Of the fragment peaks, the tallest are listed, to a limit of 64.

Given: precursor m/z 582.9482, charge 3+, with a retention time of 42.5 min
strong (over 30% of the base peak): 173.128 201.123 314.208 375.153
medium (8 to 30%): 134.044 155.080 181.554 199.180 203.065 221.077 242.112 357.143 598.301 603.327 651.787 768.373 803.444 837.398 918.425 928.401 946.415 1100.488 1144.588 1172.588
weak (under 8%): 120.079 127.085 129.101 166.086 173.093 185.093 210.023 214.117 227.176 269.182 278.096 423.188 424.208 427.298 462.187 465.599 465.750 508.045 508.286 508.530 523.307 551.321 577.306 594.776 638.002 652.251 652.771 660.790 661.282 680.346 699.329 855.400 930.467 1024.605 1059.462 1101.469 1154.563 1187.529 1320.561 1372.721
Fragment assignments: 134.044 -> y(1) +D; 221.077 -> y(2) +S; 278.096 -> y(3) +G; 375.153 -> y(4) +P; 462.187 -> y(5) +S; 1320.561 -> y(12); 660.790 -> y(12)(2+); 201.123 -> b(2) +SI; 314.208 -> b(3) +L; 427.298 -> b(4) +I; 203.065 -> y(2)-H2O; 357.143 -> y(4)-H2O; 173.128 -> a(2); 185.093 -> int. SP; 199.180 -> int. IL-CO; 227.176 -> int. IL; 242.112 -> int. SPG; 598.301 -> int. PRQSE
Best candidate: SILIPRQSETC[Carbamidomethyl]SPGSD
Estimated confidence: 99%
Molecular formula: C71H119N21O28S | Calculated mass: 1745.8254 Da | Precursor mass error: -1.5 ppm | Intensity explained: 56% | Order not fixed by the main ion series: S1-I2, P5-C11

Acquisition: Taxonomy: Homo sapiens. Sample conditions: material: tear fluid; extract: endogenous peptides (10 kDa filtrate). A protease was not used on the sample before the peptides were measured. Instrument: Orbitrap Eclipse, HCD.